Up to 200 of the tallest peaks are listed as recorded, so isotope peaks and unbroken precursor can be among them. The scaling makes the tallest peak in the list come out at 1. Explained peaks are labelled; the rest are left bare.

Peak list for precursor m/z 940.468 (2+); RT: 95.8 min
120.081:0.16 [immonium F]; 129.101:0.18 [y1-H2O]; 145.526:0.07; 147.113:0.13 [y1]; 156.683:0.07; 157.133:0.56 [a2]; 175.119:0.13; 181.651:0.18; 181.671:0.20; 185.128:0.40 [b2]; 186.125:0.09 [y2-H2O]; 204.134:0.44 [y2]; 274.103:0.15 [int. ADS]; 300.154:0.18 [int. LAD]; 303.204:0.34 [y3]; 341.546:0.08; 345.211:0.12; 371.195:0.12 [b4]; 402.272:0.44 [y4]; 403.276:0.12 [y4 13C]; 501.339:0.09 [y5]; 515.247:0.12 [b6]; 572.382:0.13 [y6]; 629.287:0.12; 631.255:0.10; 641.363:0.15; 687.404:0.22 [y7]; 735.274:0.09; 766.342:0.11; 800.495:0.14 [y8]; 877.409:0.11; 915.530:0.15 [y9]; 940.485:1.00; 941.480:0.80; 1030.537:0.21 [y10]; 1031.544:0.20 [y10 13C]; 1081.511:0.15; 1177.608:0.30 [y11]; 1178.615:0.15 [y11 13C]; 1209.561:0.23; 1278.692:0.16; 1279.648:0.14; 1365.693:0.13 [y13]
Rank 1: ALADSGSTFDDIDAVVVGK
Conf.: 0.99
Chemical formula: C81H130N20O31 | Share of listed intensity explained: 56% | Bonds covered: 14 of 18 | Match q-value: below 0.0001 | Taxon: Mycobacterium tuberculosis | Observed mass: 1878.921 Da | Residues whose order the peaks leave open: A1-L2, A3-D4, S5-G6, S7-T8

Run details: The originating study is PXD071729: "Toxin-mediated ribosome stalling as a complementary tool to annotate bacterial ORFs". This one is from Mycobacterium tuberculosis H37Rv. Digestion: trypsin. Spectrometer: Orbitrap Eclipse.